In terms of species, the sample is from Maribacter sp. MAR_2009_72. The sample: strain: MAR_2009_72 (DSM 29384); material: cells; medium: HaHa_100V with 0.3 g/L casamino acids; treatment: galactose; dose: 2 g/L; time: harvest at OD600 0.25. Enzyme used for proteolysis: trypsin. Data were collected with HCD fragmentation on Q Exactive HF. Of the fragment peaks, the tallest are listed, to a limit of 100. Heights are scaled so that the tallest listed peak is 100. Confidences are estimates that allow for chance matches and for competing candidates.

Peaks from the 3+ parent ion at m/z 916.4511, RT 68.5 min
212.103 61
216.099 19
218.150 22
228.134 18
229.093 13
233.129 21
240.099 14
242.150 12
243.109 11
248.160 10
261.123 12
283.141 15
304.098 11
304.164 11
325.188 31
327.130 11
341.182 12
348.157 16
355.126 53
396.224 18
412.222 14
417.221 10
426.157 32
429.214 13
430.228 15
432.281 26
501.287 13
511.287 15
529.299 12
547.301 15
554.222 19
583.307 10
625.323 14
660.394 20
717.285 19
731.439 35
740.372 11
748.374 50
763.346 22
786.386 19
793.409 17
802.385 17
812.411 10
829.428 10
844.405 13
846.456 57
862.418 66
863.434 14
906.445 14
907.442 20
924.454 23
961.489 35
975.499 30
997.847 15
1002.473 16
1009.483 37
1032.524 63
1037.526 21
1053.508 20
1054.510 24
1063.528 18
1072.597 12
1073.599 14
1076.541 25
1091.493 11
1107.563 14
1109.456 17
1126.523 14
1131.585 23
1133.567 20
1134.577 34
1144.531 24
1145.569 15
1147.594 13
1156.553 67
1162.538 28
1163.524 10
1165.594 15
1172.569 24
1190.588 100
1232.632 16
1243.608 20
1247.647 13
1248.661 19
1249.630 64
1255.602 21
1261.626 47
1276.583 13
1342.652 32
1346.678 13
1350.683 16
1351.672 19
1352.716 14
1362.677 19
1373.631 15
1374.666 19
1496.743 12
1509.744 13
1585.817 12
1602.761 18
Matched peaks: 218.15 = y2+ +AK | 432.28 = y4+ +TI | 547.30 = y5+ +D | 660.39 = y6+ +L | 731.44 = y7+ +A | 846.46 = y8+ +D | 975.50 = y9+ +E | 1076.54 = y10+ +T | 1133.57 = y11+ +G | 1190.59 = y12+ +G | 1261.63 = y13+ +A | 1585.82 = y16+ +PNL | 793.41 = y16++ | 430.23 = b5+ | 529.30 = b6+ +V | 1091.49 = b12+ | 1162.54 = b13+ +A | 1373.63 = b15+ +PN | 829.43 = y8-NH3+ | 1172.57 = y12-H2O+ | 1243.61 = y13-H2O+ | 341.18 = b4-H2O+ | 412.22 = b5-H2O+ | 511.29 = b6-H2O+ | 1144.53 = b13-H2O+ | 216.10 = int(GGT) | 228.13 = int(AVG) | 242.15 = int(LAG) | 283.14 = int(APN) | 325.19 = int(PNL) | 396.22 = int(APNL)
ID: GLSTAVGDEGGFAPNLAGGTEDALDTIAK (prob. 0.99)
Chemical formula: C117H187N31O45
Calculated monoisotopic mass: 2746.3297 Da
Precursor error: +0.6 ppm
Explained intensity: 33%
Bond coverage: 16 of 28
Measured neutral mass: 2746.331 Da